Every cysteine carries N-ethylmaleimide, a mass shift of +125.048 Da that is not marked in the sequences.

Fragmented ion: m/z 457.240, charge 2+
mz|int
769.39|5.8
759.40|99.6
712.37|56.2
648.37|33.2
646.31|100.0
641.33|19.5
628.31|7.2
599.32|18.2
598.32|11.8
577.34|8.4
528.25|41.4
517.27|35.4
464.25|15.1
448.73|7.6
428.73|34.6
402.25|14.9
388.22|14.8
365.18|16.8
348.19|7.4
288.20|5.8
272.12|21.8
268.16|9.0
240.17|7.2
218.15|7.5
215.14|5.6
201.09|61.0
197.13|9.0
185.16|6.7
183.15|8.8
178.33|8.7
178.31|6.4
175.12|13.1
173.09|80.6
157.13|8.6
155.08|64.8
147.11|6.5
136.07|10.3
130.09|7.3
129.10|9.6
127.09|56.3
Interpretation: GPLEDNLR
Probability correct: 99%
Elemental formula: C38H64N12O14 | Monoisotopic mass: 912.4665 Da | Explained intensity: 47% | Bond coverage: 7 of 7 | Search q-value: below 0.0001 | Order not fixed by the main ion series: none
Peak annotations:
y5: 646.31
y6: 759.40
b2: 155.08
a2: 127.09
y4: 517.27
y7^2+: 428.73
y3: 402.25
y1: 175.12
b3: 268.16
parent-NH3^2+: 448.73
y5-H2O: 628.31
a3: 240.17
y2: 288.20

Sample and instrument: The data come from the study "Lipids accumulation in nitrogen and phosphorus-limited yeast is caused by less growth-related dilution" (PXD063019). Species in the dataset: Yarrowia lipolytica and Rhodotorula toruloides. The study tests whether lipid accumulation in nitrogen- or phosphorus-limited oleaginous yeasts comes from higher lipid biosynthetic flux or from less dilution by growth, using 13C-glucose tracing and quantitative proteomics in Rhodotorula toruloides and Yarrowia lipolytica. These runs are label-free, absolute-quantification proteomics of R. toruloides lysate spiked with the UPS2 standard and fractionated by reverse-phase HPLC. The sample: strain: IFO0880; material: cells; method: label-free data-dependent acquisition, Orbitrap Fusion Lumos. The protease used was trypsin. Fragmentation: HCD.